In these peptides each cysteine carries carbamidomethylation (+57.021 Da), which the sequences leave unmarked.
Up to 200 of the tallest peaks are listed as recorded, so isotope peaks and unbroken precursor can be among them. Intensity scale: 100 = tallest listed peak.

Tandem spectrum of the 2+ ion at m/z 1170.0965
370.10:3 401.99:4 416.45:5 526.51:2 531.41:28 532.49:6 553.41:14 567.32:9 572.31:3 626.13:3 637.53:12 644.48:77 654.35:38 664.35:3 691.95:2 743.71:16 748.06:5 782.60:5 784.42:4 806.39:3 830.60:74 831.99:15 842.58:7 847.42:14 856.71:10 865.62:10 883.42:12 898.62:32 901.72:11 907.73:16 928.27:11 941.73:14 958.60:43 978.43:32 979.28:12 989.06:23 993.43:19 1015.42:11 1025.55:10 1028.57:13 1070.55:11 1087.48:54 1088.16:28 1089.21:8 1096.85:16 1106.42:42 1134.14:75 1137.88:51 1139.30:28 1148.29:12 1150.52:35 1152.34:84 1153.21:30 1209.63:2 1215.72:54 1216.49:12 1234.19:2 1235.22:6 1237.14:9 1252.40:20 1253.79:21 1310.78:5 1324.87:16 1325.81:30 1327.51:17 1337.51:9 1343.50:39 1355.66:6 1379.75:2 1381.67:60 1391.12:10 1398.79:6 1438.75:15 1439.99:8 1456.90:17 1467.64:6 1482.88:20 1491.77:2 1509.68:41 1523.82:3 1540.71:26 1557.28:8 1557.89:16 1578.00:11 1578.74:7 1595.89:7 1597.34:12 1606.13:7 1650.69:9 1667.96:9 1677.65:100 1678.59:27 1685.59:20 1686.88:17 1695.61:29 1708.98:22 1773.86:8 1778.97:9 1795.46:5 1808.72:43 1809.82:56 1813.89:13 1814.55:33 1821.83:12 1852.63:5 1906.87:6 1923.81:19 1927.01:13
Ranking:
* (+26)-EQELQQTLQQEQSVLDQLR	90%
Modified residues: an acetaldehyde adduct on the N-terminus
Monoisotopic mass: 2338.1765 Da
Error: +0.8 ppm
Explained intensity: 41%
Backbone bonds with an ion: 15 of 18
Protein match: Plectin (PLEC, Q15149)
Location: 2199-2217
Peaks accounted for: 416.45 [y3]; 531.41 [y4]; 644.48 [y5]; 743.71 [y6]; 830.60 [y7]; 958.60 [y8]; 1087.48 [y9]; 1215.72 [y10]; 1343.50 [y11]; 1456.90 [y12]; 1557.89 [y13]; 1813.89 [y15]; 907.73 [y15^2]; 1927.01 [y16]; 1028.57 [y17^2]; 526.51 [b4]; 654.35 [b5]; 782.60 [b6]; 883.42 [b7]; 1381.67 [b11]; 1509.68 [b12]; 1808.72 [b15]; 1923.81 [b16]; 1070.55 [y9-17]; 1438.75 [y12-18]; 865.62 [b7-18]; 978.43 [b8-18]; 1491.77 [b12-18]; 1578.74 [b13-18]; 1906.87 [b16-17]; 1667.96 [y14-18 or a14]; 532.49 [y4 13C]; 979.28 [b8-18 13C]; 1809.82 [b15 13C]

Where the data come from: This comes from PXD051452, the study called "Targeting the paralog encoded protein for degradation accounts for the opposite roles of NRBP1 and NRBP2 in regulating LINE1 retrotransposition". Sample organism: Homo sapiens. Sample details: strain: MCF-7; material: cells; extract: immunoprecipitate, in-gel trypsin digest. Cleaved with trypsin. Fragment m/z values are accurate only to about 0.5.